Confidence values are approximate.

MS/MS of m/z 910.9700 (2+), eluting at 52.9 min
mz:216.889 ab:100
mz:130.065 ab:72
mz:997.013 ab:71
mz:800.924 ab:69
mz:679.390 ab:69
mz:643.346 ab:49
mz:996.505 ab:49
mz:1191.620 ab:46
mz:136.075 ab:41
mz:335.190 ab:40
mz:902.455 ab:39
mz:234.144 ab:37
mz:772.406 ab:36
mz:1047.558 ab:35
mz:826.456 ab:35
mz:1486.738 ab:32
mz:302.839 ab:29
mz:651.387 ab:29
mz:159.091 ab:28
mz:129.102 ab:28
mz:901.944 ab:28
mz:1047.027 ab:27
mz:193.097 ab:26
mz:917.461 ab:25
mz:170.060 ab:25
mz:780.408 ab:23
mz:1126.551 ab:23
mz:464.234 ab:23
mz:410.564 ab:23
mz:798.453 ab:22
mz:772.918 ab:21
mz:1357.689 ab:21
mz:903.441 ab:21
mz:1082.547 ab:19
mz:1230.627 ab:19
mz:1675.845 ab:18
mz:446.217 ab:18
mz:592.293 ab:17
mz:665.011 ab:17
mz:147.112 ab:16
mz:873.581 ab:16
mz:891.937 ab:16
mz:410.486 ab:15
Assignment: GYGPATQVRWLQETSK (prob. 99%)
PTMs: none
Formula: C81H125N23O25
Monoisotopic mass: 1819.9217 Da
Precursor mass error: +2.1 ppm
Share of listed intensity explained: 36%
Bonds covered: 8 of 15
Species: Mus musculus
Measured neutral mass: 1819.925 Da
Order taken from the database: G1-Y2, P4-V8, R9-L11
Fragment assignments:
mz:216.889 ab:100 <?>
mz:130.065 ab:72 <?>
mz:997.013 ab:71 <?>
mz:800.924 ab:69 <y14(2+)>
mz:679.390 ab:69 <?>
mz:643.346 ab:49 <?>
mz:996.505 ab:49 <?>
mz:1191.620 ab:46 <?>
mz:136.075 ab:41 <imm Y>
mz:335.190 ab:40 <y3>
mz:902.455 ab:39 <p-NH3(2+)>
mz:234.144 ab:37 <y2>
mz:772.406 ab:36 <y13(2+)>
mz:1047.558 ab:35 <y8>
mz:826.456 ab:35 <?>
mz:1486.738 ab:32 <b13>
mz:302.839 ab:29 <?>
mz:651.387 ab:29 <?>
mz:159.091 ab:28 <imm W>
mz:129.102 ab:28 <y1-H2O>
mz:901.944 ab:28 <?>
mz:1047.027 ab:27 <?>
mz:193.097 ab:26 <a2>
mz:917.461 ab:25 <?>
mz:170.060 ab:25 <?>
mz:780.408 ab:23 <?>
mz:1126.551 ab:23 <?>
mz:464.234 ab:23 <y4>
mz:410.564 ab:23 <?>
mz:798.453 ab:22 <?>
mz:772.918 ab:21 <?>
mz:1357.689 ab:21 <b12>
mz:903.441 ab:21 <?>
mz:1082.547 ab:19 <?>
mz:1230.627 ab:19 <?>
mz:1675.845 ab:18 <?>
mz:446.217 ab:18 <y4-H2O>
mz:592.293 ab:17 <y5>
mz:665.011 ab:17 <?>
mz:147.112 ab:16 <y1>
mz:873.581 ab:16 <?>
mz:891.937 ab:16 <?>
mz:410.486 ab:15 <?>

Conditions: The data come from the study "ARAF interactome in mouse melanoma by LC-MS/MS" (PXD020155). Species sampled: Mus musculus. The protease here was trypsin. Fragmentation: HCD; instrument: Q Exactive HF-X.